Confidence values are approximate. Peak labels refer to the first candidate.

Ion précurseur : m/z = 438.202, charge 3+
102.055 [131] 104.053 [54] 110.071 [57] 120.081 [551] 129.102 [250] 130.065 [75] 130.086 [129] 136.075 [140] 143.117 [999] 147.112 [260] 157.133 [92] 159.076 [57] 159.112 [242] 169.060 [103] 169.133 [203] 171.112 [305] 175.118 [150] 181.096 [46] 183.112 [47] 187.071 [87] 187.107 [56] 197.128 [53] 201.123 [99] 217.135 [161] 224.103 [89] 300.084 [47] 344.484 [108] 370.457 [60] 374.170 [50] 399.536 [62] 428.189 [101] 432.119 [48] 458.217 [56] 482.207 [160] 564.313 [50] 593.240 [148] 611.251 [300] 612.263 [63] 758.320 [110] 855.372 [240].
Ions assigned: imm. E = 102.055 | imm. F = 120.081 | y1-H2O = 129.102 | y1-NH3 = 130.086 | a2 = 143.117 | y1 = 147.112 | int(GT) = 159.076 | int(EG-H2O) = 169.060 | b2 = 171.112 | int(EG) = 187.071 | int(PFE) = 374.170 | y6++ = 428.189 | b5 = 458.217 | y3 = 482.207 | y4-H2O = 593.240 | y4 = 611.251 | y5 = 758.320 | y6 = 855.372
Candidate: AVEGTPFEC(+119.00)LK
Est. probability: 90%
Could also be: -
Elemental formula: C56H89N13O19S2
Calculated mass: 1311.5839 Da
Share of listed intensity explained: 67%
Cleavages seen: 6 of 10
Protein: Large ribosomal subunit protein uL10 (rplJ, P0A7J5)
Residues: 63-73
Residues the ladder does not order: A1-V2, E3-T5, C9-L10

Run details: The sample was digested using trypsin. Analysis was carried out on Q Exactive.